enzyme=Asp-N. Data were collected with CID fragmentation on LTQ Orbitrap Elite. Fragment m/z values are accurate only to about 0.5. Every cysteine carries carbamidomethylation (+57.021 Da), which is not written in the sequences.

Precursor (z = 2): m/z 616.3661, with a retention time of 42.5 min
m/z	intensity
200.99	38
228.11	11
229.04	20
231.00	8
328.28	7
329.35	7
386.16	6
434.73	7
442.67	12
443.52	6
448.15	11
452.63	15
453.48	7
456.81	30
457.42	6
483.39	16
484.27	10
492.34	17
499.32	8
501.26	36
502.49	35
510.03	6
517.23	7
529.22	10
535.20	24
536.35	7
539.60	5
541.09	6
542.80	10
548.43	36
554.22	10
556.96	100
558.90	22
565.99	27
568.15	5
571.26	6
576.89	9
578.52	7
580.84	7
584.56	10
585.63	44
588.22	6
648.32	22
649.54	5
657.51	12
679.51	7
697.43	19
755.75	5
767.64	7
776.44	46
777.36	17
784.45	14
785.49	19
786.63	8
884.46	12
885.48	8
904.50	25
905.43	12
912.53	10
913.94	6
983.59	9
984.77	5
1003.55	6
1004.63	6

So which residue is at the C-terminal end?
That is threonine (T).

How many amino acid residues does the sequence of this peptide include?
A total of 11 residues.

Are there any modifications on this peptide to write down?
No modification to report.

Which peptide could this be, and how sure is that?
{"DIVKKISKAET": 0.99}

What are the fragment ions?
556.96 is b10²⁺; 776.44 is y7; 200.99 is a2; 456.81 is b8²⁺; 904.50 is y8; 535.20 is y5; 558.90 is y10²⁺; 648.32 is y6; 229.04 is b2; 697.43 is b6; 777.36 is y7 M+1; 492.34 is b9²⁺; 784.45 is b7; 905.43 is y8 M+1; 448.15 is y4; 912.53 is b8; 983.59 is b9; 231.00 is y2-H2O; 328.28 is b3; 679.51 is b6-H2O; 517.23 is y5-H2O; 536.35 is y5 M+1; 1003.55 is y9; 984.77 is b9 M+1

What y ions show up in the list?
y4, y5, y6, y7, y8, y9 and y10.